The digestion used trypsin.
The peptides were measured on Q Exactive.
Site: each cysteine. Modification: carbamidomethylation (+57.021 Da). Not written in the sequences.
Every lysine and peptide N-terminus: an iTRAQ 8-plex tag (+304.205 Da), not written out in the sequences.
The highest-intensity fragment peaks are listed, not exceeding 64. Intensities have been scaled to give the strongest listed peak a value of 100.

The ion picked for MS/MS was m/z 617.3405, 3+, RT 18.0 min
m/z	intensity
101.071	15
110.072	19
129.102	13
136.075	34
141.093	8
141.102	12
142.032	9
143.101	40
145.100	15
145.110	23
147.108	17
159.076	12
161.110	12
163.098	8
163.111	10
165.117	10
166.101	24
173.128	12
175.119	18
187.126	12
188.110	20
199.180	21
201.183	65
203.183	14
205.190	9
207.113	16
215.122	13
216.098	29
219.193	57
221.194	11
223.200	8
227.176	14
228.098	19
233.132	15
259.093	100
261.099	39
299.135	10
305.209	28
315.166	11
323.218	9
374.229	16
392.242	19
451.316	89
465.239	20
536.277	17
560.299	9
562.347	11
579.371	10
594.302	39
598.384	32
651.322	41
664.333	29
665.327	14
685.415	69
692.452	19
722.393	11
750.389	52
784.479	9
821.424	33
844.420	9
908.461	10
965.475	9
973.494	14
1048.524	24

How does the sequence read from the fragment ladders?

The precursor ion at m/z 617.3405 carries charge 3+, so its neutral mass is 1849.000 Da.

Take water plus a proton (19.018) as the start and read the y series from the C-terminus:
y1 451.316: +432.298 = K(+304.21)
y2 598.384: +147.068 = F
y3 685.415: +87.031 = S
y4 784.479: +99.064 = V
Gap between the last y ion and the whole peptide (MH+): 1065.53 = a stretch that the mass alone does not identify

Reading from the N-terminal end, the b series starts at a proton (1.007):
b1 392.242: +391.235 = S with the terminal +304.21
b3 594.302: +202.060 = a gap that may be A + M, or D + S (this step gives no order)
b4 651.322: +57.020 = G
b5 750.389: +99.067 = V
b6 821.424: +71.035 = A
b7 908.461: +87.037 = S
b8 965.475: +57.014 = G

Given the precursor mass, the b ion at 965.475 and the y ion at 784.479 break bonds that are 101.06 apart: T

What the steps support is S[gap 202.060]GVASGTVSFK; they leave the rest open.

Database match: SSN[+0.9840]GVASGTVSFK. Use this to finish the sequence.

SN[+0.9840] weighs 202.059, for the gap of 202.060.
Calculated mass 1849.004 Da; observed 1849.000 Da.

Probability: 98%
Matched peaks: y1 = 451.316, y2 = 598.384, y3 = 685.415, y4 = 784.479, b1 = 392.242, b3 = 594.302, b4 = 651.322, b5 = 750.389, b6 = 821.424, b7 = 908.461, b8 = 965.475, b9-H2O = 1048.524, a5 = 722.393, internal ASG = 216.098, internal GVAS = 315.166, whole tag = 305.209